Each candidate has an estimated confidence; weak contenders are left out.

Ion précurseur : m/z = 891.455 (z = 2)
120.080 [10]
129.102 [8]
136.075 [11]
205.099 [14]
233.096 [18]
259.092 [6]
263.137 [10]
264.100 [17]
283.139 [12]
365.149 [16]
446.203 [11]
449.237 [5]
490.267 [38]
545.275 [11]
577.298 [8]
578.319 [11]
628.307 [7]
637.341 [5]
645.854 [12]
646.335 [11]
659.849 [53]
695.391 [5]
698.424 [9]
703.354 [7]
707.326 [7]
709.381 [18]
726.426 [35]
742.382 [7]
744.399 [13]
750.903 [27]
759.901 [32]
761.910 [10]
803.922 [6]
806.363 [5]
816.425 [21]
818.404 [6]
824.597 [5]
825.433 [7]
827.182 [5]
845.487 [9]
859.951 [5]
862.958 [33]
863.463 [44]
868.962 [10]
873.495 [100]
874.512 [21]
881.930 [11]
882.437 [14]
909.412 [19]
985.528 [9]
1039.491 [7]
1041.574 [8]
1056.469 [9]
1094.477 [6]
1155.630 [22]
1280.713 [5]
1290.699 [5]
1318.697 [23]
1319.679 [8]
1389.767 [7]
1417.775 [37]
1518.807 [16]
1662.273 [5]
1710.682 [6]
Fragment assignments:
873.50	b8
659.85	b12(2+)
1417.78	b13
726.43	b7
759.90	b14(2+)
750.90	b14-H2O(2+)
1318.70	b12
1155.63	b11
816.43	b15-H2O(2+)
909.41	y8
233.10	internal-TM
709.38	b13(2+)
264.10	y2
365.15	y3
1518.81	b14
205.10	internal-TM-CO
882.44	p-H2O(2+)
283.14	internal-PAN
578.32	b11(2+)
545.28	internal-PANYV
136.08	Y immonium
446.20	y4-H2O
263.14	internal-YV
120.08	F immonium
1056.47	y9
1041.57	b10
1389.77	a13
825.43	b15(2+)
1290.70	a12
Sequences that fit:
1. LRGQTGIFPANYVTMN [very high, 99%]
Chemical formula: C79H124N22O23S; Monoisotopic mass: 1780.8930 Da; Share of listed intensity explained: 62%; Bond coverage: 8 of 15; Measured neutral mass: 1780.895 Da; Stretches of unproven order: L1-I7, P9-A10

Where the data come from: The sample: run type: standard. Which fragmentation method? HCD. Source: synthetic peptides.